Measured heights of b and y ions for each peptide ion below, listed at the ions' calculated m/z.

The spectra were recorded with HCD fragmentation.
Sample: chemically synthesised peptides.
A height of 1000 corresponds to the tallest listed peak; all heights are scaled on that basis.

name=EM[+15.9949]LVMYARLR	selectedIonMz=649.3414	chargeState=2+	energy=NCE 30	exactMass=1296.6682
ProductMz | abundance | Ion
175.119 | 1000 | y1
809.445 | 510 | y6
277.085 | 390 | b2
908.513 | 330 | y7
511.302 | 300 | y8^2
584.820 | 290 | y9^2
390.169 | 270 | b3
678.405 | 240 | y5
288.203 | 220 | y2
1021.598 | 210 | y8
454.760 | 200 | y7^2
515.341 | 100 | y4
1123.564 | 90 | b9
405.226 | 70 | y6^2
339.706 | 60 | y5^2
1010.480 | 60 | b8

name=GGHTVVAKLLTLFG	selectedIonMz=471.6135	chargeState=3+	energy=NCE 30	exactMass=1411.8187
ProductMz | abundance | Ion
223.108 | 1000 | y2
432.259 | 300 | b9^2
622.331 | 290 | b7
452.225 | 260 | b5
539.324 | 260 | b11^2
252.109 | 250 | b3
551.294 | 230 | b6
595.866 | 230 | b12^2
353.157 | 170 | b4
488.801 | 160 | b10^2
863.510 | 160 | b9
750.426 | 130 | b8
976.594 | 100 | b10
375.716 | 90 | b8^2
1077.641 | 70 | b11

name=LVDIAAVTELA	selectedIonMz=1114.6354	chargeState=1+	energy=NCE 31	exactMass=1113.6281
ProductMz | abundance | Ion
583.345 | 1000 | b6
328.187 | 681 | b3
512.308 | 439 | b5
441.271 | 220 | b4
213.160 | 110 | b2
783.461 | 88 | b8
912.504 | 66 | b9
203.139 | 55 | y2

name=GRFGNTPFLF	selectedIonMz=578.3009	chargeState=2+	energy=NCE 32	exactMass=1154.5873
ProductMz | abundance | Ion
877.432 | 1000 | b8
633.310 | 300 | b6
166.086 | 250 | y1
990.516 | 230 | b9
279.170 | 190 | y2
365.685 | 140 | b7^2
439.219 | 60 | b8^2
532.263 | 60 | b5
317.159 | 30 | b6^2
523.292 | 30 | y4
214.130 | 20 | b2
495.761 | 20 | b9^2

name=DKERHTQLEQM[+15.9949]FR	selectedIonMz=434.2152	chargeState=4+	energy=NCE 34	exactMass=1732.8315
ProductMz | abundance | Ion
448.223 | 1000 | b7^2
322.187 | 820 | y2
175.119 | 430 | y1
504.765 | 400 | b8^2
569.286 | 310 | b9^2
469.223 | 280 | y3
384.193 | 200 | b6^2
597.281 | 130 | y4
299.151 | 110 | b7^3
333.670 | 100 | b5^2
633.315 | 70 | b10^2
666.332 | 50 | b5
529.273 | 40 | b4
244.129 | 30 | b2
379.860 | 30 | b9^3
767.379 | 30 | b6
895.438 | 30 | b7
235.115 | 20 | y3^2
336.846 | 20 | b8^3
603.290 | 20 | y9^2
726.324 | 20 | y5
161.597 | 10 | y2^2

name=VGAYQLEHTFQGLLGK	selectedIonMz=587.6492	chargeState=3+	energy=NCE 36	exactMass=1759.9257
ProductMz | abundance | Ion
204.134 | 1000 | y2
157.097 | 820 | b2
317.218 | 600 | y3
1000.557 | 380 | y9
863.499 | 340 | y8
487.324 | 290 | y5
831.436 | 280 | y15^2
147.113 | 270 | y1
228.134 | 260 | b3
762.451 | 250 | y7
1129.600 | 230 | y10
1242.684 | 190 | y11
500.782 | 160 | y9^2
767.407 | 160 | y13^2
615.382 | 140 | y6
621.846 | 110 | y11^2
430.302 | 80 | y4
685.875 | 80 | y12^2
802.925 | 70 | y14^2
565.304 | 40 | y10^2
666.323 | 30 | b12^2
779.407 | 30 | b14^2
1370.743 | 30 | y12